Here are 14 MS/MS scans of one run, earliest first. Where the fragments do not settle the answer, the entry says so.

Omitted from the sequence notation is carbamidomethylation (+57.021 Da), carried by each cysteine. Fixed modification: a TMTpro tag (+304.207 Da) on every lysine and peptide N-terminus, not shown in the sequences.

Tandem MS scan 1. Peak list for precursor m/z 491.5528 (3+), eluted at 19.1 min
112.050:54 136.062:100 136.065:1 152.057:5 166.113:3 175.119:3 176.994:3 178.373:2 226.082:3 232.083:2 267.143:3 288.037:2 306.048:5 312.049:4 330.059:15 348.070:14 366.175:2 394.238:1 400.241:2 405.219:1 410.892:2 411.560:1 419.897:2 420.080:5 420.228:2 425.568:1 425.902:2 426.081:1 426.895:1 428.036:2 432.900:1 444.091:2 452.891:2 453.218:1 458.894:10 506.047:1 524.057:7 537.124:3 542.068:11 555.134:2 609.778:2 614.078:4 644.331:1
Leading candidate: HSDT(ph)DSDRR
Probability correct: 75%
Next best: HSDTDS(ph)DRR (10%)
Same sequence; the site is what is uncertain.
Peak identities under the best match: y2^2 = 166.113, y1 = 175.119, y4^2 = 267.143, y6-H3PO4^2 = 366.175, precursor-H3PO4^3 = 458.894, b3 = 644.331

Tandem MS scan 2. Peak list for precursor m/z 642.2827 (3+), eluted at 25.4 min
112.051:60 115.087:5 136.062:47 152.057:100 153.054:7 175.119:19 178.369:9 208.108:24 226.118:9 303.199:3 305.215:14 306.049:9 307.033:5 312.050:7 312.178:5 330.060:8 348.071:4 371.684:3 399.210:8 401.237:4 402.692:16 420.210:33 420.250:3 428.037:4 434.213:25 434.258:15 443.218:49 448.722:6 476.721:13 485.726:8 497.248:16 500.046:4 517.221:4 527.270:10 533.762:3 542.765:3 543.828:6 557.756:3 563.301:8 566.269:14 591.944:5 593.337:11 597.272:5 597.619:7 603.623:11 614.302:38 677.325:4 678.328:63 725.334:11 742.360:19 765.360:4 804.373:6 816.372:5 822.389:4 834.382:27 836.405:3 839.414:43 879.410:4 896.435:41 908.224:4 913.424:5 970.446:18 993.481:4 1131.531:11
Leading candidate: EEDSS(ph)PGPQSQSHR
Probability correct: 95%
Peak identities: y1 = 175.119, internal PQ = 226.118, cleaved tag = 305.215, y2 = 312.178, y6^2 = 371.684, y3 = 399.210, y7^2 = 420.210, b1 = 434.258, y8^2 = 448.722, y9^2 = 497.248, y4 = 527.270, b2 = 563.301, y5-NH3 = 597.272, y5 = 614.302, b3 = 678.328, y6-NH3 = 725.334, y6 = 742.360, b4 = 765.360, y7-NH3 = 822.389, b5-H3PO4 = 834.382, y7 = 839.414, y8-NH3 = 879.410, y8 = 896.435, y9 = 993.481

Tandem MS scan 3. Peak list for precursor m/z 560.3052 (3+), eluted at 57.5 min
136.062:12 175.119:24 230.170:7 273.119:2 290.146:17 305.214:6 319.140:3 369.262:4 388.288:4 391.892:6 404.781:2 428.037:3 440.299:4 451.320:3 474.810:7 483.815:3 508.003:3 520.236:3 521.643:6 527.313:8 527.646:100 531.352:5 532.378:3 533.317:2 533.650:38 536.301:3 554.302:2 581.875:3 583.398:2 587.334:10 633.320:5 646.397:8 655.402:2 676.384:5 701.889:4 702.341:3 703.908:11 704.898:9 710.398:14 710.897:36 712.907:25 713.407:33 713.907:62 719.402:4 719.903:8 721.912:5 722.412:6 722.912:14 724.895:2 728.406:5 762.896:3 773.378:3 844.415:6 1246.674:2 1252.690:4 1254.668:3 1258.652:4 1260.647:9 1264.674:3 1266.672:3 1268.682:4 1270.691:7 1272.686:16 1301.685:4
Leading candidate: KAAS(ph)LTEDR
Probability correct: 99%
Peak identities: y1 = 175.119, y2-NH3 = 273.119, y2 = 290.146, cleaved tag = 305.214, b1^2 = 369.262, b2^2 = 404.781, b3^2 = 440.299, b4-H3PO4^2 = 474.810, y4 = 520.236, precursor-H3PO4^3 = 527.646, b5-H3PO4^2 = 531.352, precursor-H2O^3 = 554.302, b6-H3PO4^2 = 581.875, y5 = 633.320, b7-H3PO4^2 = 646.397, y6-H3PO4 = 702.341, b8-H3PO4^2 = 703.908, y7-H3PO4 = 773.378, y8-H3PO4 = 844.415

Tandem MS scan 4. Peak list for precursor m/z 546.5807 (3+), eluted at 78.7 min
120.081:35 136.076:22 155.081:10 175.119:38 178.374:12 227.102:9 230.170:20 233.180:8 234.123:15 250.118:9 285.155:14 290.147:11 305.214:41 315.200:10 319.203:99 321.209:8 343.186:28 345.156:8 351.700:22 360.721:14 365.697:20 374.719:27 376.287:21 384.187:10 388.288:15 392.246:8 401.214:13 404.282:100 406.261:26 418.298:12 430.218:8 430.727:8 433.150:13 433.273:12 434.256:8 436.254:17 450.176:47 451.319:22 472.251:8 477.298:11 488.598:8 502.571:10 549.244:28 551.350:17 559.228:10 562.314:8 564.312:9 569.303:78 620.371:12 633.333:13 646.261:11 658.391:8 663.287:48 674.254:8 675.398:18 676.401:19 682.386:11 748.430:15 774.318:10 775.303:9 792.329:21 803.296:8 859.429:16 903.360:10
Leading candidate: VFS(ph)QENVCDR
Probability correct: 99%
Peak identities: imm(F) = 120.081, y1 = 175.119, y2 = 290.147, cleaved tag = 305.214, a1 = 376.287, b1 = 404.282, y3-NH3 = 433.150, y3 = 450.176, y4 = 549.244, b2 = 551.350, b3-H3PO4 = 620.371, y5-NH3 = 646.261, y5 = 663.287, b4-H3PO4 = 748.430, y6-H2O = 774.318, y6-NH3 = 775.303, y6 = 792.329, y7-NH3 = 903.360

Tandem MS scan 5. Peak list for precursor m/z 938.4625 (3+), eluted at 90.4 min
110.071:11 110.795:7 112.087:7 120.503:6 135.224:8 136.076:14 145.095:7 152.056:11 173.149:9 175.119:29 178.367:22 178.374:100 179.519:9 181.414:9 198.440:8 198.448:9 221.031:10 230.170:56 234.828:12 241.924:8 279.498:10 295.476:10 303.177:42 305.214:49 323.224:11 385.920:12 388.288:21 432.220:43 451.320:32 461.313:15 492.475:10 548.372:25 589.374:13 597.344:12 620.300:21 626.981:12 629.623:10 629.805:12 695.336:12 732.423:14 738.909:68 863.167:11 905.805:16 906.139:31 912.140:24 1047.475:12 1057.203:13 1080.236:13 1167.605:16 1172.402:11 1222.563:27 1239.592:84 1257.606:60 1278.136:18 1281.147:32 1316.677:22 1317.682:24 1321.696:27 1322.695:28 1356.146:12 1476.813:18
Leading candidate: RQSS(ph)SYEDPWKITDEQR
Probability correct: 40%
Next best: RQS(ph)SSYEDPWKITDEQR (30%); RQSSS(ph)YEDPWKITDEQR (25%)
Same sequence; the site is what is uncertain.
Peak identities under the best match: imm(R-NH3) = 112.087, imm(Y) = 136.076, y1 = 175.119, y2 = 303.177, cleaved tag = 305.214, y3 = 432.220, b1 = 461.313, b2 = 589.374, y7^2 = 597.344, b8-H3PO4^2 = 620.300, y9^2 = 738.909, precursor-H3PO4^3 = 905.805, precursor-H3PO4^3+i = 906.139, b8-H3PO4 = 1239.592, y9 = 1476.813

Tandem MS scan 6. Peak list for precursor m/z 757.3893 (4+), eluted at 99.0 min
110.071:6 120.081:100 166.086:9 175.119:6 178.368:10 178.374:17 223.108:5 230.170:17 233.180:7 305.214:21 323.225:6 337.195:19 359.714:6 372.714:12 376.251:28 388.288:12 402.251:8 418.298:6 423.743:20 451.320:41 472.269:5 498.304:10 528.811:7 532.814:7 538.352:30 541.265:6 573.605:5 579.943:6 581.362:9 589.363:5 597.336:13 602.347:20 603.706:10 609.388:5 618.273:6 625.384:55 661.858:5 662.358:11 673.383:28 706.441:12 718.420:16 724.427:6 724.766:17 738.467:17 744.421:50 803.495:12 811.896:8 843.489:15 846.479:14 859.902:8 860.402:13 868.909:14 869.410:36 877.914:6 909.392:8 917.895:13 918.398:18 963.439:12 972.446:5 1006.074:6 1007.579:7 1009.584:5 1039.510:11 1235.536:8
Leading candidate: APEAAVSDDGKS(ph)DDELLSSK
Probability correct: 60%
Next best: APEAAVS(ph)DDGKSDDELLSSK (40%)
Same sequence; the site is what is uncertain.
Peak identities under the best match: cleaved tag = 305.214, b1 = 376.251, y1 = 451.320, y2 = 538.352, b3 = 602.347, y3 = 625.384, b4 = 673.383, y4 = 738.467, b5 = 744.421, b6 = 843.489, b15-H3PO4^2 = 1039.510

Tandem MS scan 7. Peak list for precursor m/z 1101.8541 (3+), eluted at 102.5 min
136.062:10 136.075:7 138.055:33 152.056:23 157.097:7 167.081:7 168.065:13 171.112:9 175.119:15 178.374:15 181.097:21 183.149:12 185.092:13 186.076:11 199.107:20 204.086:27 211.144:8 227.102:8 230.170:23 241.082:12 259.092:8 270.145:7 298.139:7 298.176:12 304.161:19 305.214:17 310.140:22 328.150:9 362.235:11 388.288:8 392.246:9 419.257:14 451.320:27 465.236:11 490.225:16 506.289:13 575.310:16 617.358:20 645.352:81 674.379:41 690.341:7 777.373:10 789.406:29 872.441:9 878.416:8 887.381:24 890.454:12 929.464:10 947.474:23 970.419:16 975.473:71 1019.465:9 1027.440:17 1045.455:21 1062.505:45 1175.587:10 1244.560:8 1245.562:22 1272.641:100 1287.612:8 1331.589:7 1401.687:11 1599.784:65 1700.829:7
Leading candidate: SNS(ph)VDTGPSSSLSTPTEPLSPTSSLGEER
Probability correct: 99%
Peak identities: internal PS-CO = 157.097, internal PS-H2O = 167.081, internal LG = 171.112, y1 = 175.119, internal TP-H2O = 181.097, internal PL-CO = 183.149, internal PS = 185.092, internal TP = 199.107, internal PL = 211.144, internal EP = 227.102, internal EE-H2O = 241.082, internal EE = 259.092, internal PLS = 298.176, y2 = 304.161, cleaved tag = 305.214, internal PTE-H2O = 310.140, internal PTE = 328.150, b1 = 392.246, y4 = 490.225, b2 = 506.289, b3-H3PO4 = 575.310, b4-H3PO4 = 674.379, y6 = 690.341, y7 = 777.373, b5-H3PO4 = 789.406, y8 = 878.416, b5 = 887.381, b6-H3PO4 = 890.454, b7-H3PO4 = 947.474, b6-H2O = 970.419, y9 = 975.473, b7-H2O = 1027.440, b7 = 1045.455, y10 = 1062.505, y11 = 1175.587, y12 = 1272.641, y13 = 1401.687, y15 = 1599.784, y16 = 1700.829

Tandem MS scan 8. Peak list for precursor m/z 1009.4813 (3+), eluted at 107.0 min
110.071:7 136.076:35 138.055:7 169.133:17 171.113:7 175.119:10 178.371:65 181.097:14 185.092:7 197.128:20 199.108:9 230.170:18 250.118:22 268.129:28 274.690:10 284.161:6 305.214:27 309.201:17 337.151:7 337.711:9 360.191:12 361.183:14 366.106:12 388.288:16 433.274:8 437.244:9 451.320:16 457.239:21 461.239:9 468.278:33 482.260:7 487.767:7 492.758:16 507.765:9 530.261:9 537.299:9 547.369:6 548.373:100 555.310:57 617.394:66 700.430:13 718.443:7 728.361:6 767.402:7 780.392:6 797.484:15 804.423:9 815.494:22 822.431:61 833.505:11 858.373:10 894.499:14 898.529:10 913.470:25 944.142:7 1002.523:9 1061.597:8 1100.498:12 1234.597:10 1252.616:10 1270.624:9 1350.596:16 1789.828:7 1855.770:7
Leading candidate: YSPTS(ph)PTYSPTSPVYTPTS(ph)PK
Probability correct: 85%
Next best: YSPT(ph)SPTYSPTSPVYTPTS(ph)PK (10%)
Same sequence; the site is what is uncertain.
Peak identities under the best match: imm(Y) = 136.076, internal PV-CO = 169.133, internal PT-CO = 171.113, internal PT-H2O = 181.097, internal SP = 185.092, internal PV = 197.128, internal PT = 199.108, y2^2 = 274.690, internal SPV = 284.161, cleaved tag = 305.214, y3-H3PO4^2 = 309.201, internal PVY = 360.191, internal PTS(ph) = 366.106, y1 = 451.320, y5^2 = 457.239, internal PVYT = 461.239, b1 = 468.278, internal PTSPV = 482.260, y6^2 = 507.765, b2-H2O = 537.299, y2 = 548.373, b2 = 555.310, y3-H3PO4 = 617.394, y4-H3PO4 = 718.443, y5-H3PO4 = 815.494, b5-H3PO4 = 822.431, y5 = 913.470, b7-H2O = 1100.498, b9-H3PO4 = 1270.624, b9-H2O = 1350.596

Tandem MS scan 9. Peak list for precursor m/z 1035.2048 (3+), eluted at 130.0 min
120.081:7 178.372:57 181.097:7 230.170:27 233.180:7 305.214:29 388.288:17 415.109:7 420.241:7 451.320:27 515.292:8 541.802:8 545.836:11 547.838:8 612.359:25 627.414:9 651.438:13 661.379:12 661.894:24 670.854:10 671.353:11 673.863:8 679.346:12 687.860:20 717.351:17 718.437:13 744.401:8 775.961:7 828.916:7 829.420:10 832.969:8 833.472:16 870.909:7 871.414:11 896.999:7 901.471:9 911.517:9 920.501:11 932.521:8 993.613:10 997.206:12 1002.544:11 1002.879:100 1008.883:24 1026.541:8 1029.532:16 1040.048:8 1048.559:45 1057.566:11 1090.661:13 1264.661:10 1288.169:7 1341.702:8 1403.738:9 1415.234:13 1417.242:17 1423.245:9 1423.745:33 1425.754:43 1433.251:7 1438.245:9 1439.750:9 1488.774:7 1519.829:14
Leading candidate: KVEEEVINDQALQALSDS(ph)LGTR
Probability correct: 65%
Next best: KVEEEVINDQALQALSDSLGT(ph)R (15%); KVEEEVINDQALQALS(ph)DSLGTR (10%)
Same sequence; the site is what is uncertain.
Peak identities under the best match: cleaved tag = 305.214, y5-H3PO4 = 515.292, b4^2 = 547.838, b5^2 = 612.359, b6^2 = 661.894, y13-H3PO4^2 = 671.353, y7-H3PO4 = 717.351, b7^2 = 718.437, b9^2 = 832.969, b10^2 = 896.999, y9-H3PO4 = 901.471, b11^2 = 932.521, precursor-H3PO4^3 = 1002.544, precursor-NH3^3 = 1029.532, y13-H3PO4 = 1341.702

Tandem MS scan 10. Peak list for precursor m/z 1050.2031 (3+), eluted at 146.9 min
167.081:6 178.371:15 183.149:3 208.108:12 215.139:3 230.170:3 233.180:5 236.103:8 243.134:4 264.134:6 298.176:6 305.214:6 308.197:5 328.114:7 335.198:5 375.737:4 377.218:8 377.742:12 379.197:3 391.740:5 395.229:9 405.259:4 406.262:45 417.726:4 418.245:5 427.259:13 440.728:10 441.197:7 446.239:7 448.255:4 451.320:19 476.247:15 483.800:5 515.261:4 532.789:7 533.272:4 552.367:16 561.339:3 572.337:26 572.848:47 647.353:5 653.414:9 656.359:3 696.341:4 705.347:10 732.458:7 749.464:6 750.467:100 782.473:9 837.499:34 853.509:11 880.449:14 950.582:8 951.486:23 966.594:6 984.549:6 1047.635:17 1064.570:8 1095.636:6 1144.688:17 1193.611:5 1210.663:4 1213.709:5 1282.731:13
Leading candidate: TPS(ph)PLALEDTVELSS(ph)PPLSPTTK
Probability correct: 60%
Next best: TPS(ph)PLALEDTVELS(ph)SPPLSPTTK (35%)
Same sequence; the site is what is uncertain.
Peak identities under the best match: internal LE-CO = 215.139, internal LE = 243.134, internal PLS = 298.176, cleaved tag = 305.214, internal PPL = 308.197, y4^2 = 375.737, internal PPLS = 395.229, b1 = 406.262, y1 = 451.320, y2 = 552.367, b3-H3PO4 = 572.337, y8^2 = 572.848, y3 = 653.414, y4-H2O = 732.458, y4 = 750.467, b5-H3PO4 = 782.473, y5 = 837.499, b6-H3PO4 = 853.509, b5 = 880.449, y6 = 950.582, b6 = 951.486, b7-H3PO4 = 966.594, y7 = 1047.635, b7 = 1064.570, b8-H3PO4 = 1095.636, y8 = 1144.688, b8 = 1193.611, b9-H3PO4 = 1210.663, y9-H3PO4 = 1213.709

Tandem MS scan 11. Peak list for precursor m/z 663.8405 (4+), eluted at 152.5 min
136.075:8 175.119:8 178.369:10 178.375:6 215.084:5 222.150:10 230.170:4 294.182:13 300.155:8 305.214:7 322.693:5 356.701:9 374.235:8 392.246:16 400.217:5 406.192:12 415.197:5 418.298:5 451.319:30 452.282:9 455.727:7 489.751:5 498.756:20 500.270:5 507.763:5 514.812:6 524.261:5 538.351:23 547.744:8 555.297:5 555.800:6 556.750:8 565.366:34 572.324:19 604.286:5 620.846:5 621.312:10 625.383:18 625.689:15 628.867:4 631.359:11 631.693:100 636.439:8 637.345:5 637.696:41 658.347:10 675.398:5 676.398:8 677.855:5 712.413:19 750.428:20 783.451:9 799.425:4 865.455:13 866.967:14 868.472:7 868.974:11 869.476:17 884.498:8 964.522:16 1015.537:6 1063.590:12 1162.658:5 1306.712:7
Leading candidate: SPPS(ph)GSQSLLEGIMTASSSK
Probability correct: 75%
Next best: S(ph)PPSGSQSLLEGIMTASSSK (10%); SPPSGS(ph)QSLLEGIMTASSSK (5%)
Same sequence; the site is what is uncertain.
Peak identities under the best match: cleaved tag = 305.214, b1 = 392.246, y1 = 451.319, y2 = 538.351, y3 = 625.383, y4 = 712.413, y5 = 783.451, b6-H3PO4 = 799.425, y14-H2O^2 = 869.476, y6 = 884.498, y7 = 1015.537

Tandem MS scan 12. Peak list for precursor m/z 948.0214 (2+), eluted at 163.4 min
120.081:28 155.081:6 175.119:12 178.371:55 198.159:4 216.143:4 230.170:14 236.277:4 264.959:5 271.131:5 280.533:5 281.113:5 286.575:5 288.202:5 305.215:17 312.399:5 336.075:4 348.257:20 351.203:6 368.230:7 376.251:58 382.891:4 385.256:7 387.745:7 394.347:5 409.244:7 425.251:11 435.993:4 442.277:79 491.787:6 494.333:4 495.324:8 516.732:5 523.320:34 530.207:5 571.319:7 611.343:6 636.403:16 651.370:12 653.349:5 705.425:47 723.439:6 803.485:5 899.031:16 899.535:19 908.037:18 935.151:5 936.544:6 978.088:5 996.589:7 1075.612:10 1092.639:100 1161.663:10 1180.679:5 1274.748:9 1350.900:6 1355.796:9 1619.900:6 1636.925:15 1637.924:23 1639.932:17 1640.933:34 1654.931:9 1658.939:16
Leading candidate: AFLS(ph)PPTLLEGPLR
Probability correct: 99%
Peak identities: imm(F) = 120.081, internal GP = 155.081, y1 = 175.119, y2 = 288.202, cleaved tag = 305.215, a1 = 348.257, y3-NH3 = 368.230, b1 = 376.251, y3 = 385.256, internal PPTL = 409.244, y4-NH3 = 425.251, y4 = 442.277, a2 = 495.324, b2 = 523.320, y5 = 571.319, internal PTLLEG = 611.343, b3 = 636.403, internal PPTLLE = 651.370, b4-H3PO4 = 705.425, precursor-H3PO4^2 = 899.031, b6-H3PO4 = 899.535, y10-NH3 = 1075.612, y10 = 1092.639, y11-H3PO4 = 1161.663, y12-H3PO4 = 1274.748, b10-H3PO4 = 1355.796

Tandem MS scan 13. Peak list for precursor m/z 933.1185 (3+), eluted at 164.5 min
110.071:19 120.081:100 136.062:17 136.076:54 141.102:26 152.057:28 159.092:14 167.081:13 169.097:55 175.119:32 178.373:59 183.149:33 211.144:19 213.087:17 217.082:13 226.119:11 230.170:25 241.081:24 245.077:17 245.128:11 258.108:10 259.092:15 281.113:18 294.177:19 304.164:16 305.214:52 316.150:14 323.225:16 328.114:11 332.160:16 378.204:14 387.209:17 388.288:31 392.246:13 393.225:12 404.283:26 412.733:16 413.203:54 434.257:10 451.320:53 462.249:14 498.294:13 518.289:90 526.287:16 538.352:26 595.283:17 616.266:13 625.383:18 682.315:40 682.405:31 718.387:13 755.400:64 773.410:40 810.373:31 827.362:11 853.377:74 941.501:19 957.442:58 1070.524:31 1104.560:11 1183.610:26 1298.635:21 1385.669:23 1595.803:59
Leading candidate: SGS(ph)PGTPAYPLSDLLFQSYQER
Probability correct: 98%
Peak identities: imm(F) = 120.081, imm(Y) = 136.076, internal PA-CO = 141.102, internal PA = 169.097, y1 = 175.119, internal PL-CO = 183.149, internal PL = 211.144, internal QE = 258.108, y2 = 304.164, cleaved tag = 305.214, internal LSD = 316.150, internal PAY = 332.160, b1 = 392.246, internal PLSD = 413.203, b3-H3PO4 = 518.289, internal PLSDL = 526.287, y4 = 595.283, b3 = 616.266, y5 = 682.315, b6-H3PO4 = 773.410, y6 = 810.373, b6-H2O = 853.377, b8-H3PO4 = 941.501, y7 = 957.442, y8 = 1070.524, b9-H3PO4 = 1104.560, y9 = 1183.610, y10 = 1298.635, y11 = 1385.669, y13 = 1595.803

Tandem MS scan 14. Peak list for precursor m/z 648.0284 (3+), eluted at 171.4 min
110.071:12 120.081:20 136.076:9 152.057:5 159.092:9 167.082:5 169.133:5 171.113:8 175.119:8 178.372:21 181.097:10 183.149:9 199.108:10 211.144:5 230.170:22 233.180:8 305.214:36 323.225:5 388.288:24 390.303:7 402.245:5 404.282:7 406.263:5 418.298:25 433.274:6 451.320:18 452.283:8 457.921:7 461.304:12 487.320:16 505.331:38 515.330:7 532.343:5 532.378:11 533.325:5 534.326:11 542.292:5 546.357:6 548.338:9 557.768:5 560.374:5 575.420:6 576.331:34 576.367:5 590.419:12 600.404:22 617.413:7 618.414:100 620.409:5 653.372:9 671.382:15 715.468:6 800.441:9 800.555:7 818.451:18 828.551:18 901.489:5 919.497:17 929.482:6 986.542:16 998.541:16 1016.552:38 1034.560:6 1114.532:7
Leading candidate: ISLPLPTFSS(ph)LNLR
Probability correct: 55%
Next best: ISLPLPTFS(ph)SLNLR (40%)
Same sequence; the site is what is uncertain.
Peak identities under the best match: imm(F) = 120.081, internal PT-CO = 171.113, y1 = 175.119, internal PT-H2O = 181.097, internal LP-CO = 183.149, internal PT = 199.108, internal LP = 211.144, cleaved tag = 305.214, a1 = 390.303, y3 = 402.245, b1 = 418.298, b2-H2O = 487.320, b2 = 505.331, y4 = 515.330, y9^2 = 557.768, a3 = 590.419, b3-H2O = 600.404, b3 = 618.414, y6-H3PO4 = 671.382, b4 = 715.468, a5 = 800.555, y7-H3PO4 = 818.451, b5 = 828.551, y8-H3PO4 = 919.497, y9-H3PO4 = 1016.552, y9 = 1114.532

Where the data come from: Organism(s): Mus musculus. Pancreas ground under liquid nitrogen, lysed with SDC, S-trap tryptic digestion, TMTpro 16-plex labelling, Fe-NTA phosphopeptide enrichment, nanoLC Orbitrap Fusion Lumos with FAIMS, DDA hrMS2. The sample: material: pancreas tissue; extract: phosphopeptide enrichment (Fe-NTA). Enzyme used for proteolysis: trypsin. Fragmentation by HCD; spectra measured on Orbitrap Fusion Lumos.